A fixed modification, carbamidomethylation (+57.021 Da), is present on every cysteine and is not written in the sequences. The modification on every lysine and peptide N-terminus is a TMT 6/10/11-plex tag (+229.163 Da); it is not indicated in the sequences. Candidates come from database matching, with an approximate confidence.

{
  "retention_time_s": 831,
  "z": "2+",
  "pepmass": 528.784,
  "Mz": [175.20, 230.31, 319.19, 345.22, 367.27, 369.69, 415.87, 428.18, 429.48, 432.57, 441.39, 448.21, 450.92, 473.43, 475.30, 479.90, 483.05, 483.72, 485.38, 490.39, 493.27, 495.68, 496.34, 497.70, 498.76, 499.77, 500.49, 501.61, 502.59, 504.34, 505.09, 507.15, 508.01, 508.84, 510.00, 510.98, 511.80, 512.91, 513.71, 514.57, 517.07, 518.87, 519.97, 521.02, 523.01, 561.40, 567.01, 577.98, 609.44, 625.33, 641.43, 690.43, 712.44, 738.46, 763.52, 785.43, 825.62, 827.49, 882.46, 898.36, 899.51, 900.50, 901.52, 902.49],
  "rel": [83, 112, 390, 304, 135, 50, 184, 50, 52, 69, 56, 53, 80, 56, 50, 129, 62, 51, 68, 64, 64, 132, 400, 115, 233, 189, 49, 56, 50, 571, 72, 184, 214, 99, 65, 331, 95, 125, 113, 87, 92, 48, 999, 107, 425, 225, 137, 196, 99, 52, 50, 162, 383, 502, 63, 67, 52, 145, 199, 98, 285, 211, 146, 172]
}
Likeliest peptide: HEIESGR (98%)
Modified residues: only the fixed ones | Chemical formula: C41[13C]4H74N13[15N]O15 | Calculated mass: 1055.5563 Da | Explained intensity: 32% | Bonds covered: 6 of 6 | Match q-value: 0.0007 | Neutral mass: 1055.553 Da
Identified fragments:
| m/z | ion |
|---|---|
| 175.20 | y1 |
| 319.19 | y3 |
| 448.21 | y4 |
| 561.40 | y5 |
| 690.43 | y6 |
| 367.27 | b1 |
| 496.34 | b2 |
| 609.44 | b3 |
| 738.46 | b4 |
| 825.62 | b5 |
| 882.46 | b6 |
| 519.97 | p-H2O^2+ |

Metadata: Sample organism: Homo sapiens. The protease here was trypsin. Fragmentation was carried out by CID, with Orbitrap Fusion Lumos as the instrument. Low-resolution MS/MS; allow 0.5 m/z on fragment masses.